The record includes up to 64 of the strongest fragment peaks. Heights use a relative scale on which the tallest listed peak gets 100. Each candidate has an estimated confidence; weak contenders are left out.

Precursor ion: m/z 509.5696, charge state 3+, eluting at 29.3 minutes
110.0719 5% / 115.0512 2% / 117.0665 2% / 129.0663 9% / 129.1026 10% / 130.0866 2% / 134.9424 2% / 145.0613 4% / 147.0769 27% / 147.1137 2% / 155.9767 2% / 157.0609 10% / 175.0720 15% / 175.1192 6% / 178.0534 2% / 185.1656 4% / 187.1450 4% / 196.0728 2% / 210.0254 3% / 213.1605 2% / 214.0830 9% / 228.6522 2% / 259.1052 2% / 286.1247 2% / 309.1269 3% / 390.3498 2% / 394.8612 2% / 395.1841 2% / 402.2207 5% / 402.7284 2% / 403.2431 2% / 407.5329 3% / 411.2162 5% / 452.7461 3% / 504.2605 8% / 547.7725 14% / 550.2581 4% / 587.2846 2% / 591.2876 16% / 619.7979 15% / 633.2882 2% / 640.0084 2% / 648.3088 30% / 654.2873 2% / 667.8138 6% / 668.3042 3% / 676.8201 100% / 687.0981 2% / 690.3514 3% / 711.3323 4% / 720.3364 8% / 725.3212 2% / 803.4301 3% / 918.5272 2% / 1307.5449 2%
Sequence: SSGGSSSRSNSDRSR
Confidence in the match: 90%
Precursor error: +2.6 ppm
Share of listed intensity explained: 62%
Order taken from the database: S5-S14
Labelled peaks:
110.0719 5% unassigned / 115.0512 2% internal-GG / 117.0665 2% internal-SG-CO / 129.0663 9% unassigned / 129.1026 10% unassigned / 130.0866 2% unassigned / 134.9424 2% unassigned / 145.0613 4% internal-SG / 147.0769 27% a2 / 147.1137 2% unassigned / 155.9767 2% unassigned / 157.0609 10% b2-H2O / 175.0720 15% b2 / 175.1192 6% y1 / 178.0534 2% unassigned / 185.1656 4% unassigned / 187.1450 4% unassigned / 196.0728 2% unassigned / 210.0254 3% unassigned / 213.1605 2% unassigned / 214.0830 9% b3-H2O / 228.6522 2% unassigned / 259.1052 2% unassigned / 286.1247 2% unassigned / 309.1269 3% unassigned / 390.3498 2% unassigned / 394.8612 2% unassigned / 395.1841 2% unassigned / 402.2207 5% unassigned / 402.7284 2% unassigned / 403.2431 2% unassigned / 407.5329 3% unassigned / 411.2162 5% unassigned / 452.7461 3% unassigned / 504.2605 8% unassigned / 547.7725 14% unassigned / 550.2581 4% unassigned / 587.2846 2% unassigned / 591.2876 16% unassigned / 619.7979 15% y11 2+ / 633.2882 2% unassigned / 640.0084 2% unassigned / 648.3088 30% y12 2+ / 654.2873 2% unassigned / 667.8138 6% y13-H2O 2+ / 668.3042 3% y13-NH3 2+ / 676.8201 100% y13 2+ / 687.0981 2% unassigned / 690.3514 3% unassigned / 711.3323 4% y14-H2O 2+ / 720.3364 8% y14 2+ / 725.3212 2% unassigned / 803.4301 3% unassigned / 918.5272 2% unassigned / 1307.5449 2% unassigned

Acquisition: The sample under study is from Arabidopsis thaliana. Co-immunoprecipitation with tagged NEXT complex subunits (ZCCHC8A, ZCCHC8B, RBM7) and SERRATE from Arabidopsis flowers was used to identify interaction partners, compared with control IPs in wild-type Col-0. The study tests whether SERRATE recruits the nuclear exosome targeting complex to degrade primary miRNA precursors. Flowers ground in liquid nitrogen, lysed, anti-GFP or anti-FLAG magnetic microbead IP (μMACS), elution, trypsin digestion; nanoLC-MS/MS on EASY-nanoLC-1000 with Q Exactive Plus; Mascot/Proline, spectral counting. Enzyme used for proteolysis: trypsin.